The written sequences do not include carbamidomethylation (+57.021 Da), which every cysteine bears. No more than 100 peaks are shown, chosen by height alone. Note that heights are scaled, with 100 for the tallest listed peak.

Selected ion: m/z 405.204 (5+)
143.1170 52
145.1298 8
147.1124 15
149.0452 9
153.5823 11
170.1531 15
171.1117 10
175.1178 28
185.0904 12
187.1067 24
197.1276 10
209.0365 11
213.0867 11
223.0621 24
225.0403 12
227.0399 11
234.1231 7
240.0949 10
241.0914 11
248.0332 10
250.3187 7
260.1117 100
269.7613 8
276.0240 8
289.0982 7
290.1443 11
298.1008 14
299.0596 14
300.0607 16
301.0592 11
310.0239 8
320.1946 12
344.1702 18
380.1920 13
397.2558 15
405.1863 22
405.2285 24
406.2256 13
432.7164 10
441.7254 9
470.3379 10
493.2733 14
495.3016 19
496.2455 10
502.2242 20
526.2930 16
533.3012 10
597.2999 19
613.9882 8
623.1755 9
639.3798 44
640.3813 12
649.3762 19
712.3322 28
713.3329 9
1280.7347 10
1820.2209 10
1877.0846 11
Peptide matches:
  GIRPAPGYPACPDHTEKR | 90%
Formula: C87H136N28O26S | Calculated monoisotopic mass: 2020.9901 Da | Share of listed intensity explained: 17% | Cleavages seen: 6 of 17 | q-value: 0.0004 | Protein: Methionine synthase (metH, A0A0K2GCU2) | Position in protein: 1136-1153 | Species: Nitrospira moscoviensis | Order not fixed by the main ion series: G1-I2, R3-A5, P6-G7, Y8-C11, P12-H14, T15-K17
Peak identities:
143.12 a2
171.11 b2
175.12 y1
432.72 y7-H2O^2
441.73 y7^2
495.30 b5
533.30 y4
649.38 b7

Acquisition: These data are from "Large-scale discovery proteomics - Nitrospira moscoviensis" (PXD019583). Sample origin: Nitrospira moscoviensis. The sample: run type: fraction series; strain: M-1; genome: NZ_CP011801.1; material: cells; medium: NOB mineral salts medium with nitrite; setting: membrane bioreactor, steady state; extract: soluble protein fraction, high pH reversed-phase fractionated; fraction: high pH fraction 8. The peptides result from digestion with trypsin. The measurements were made on Q Exactive.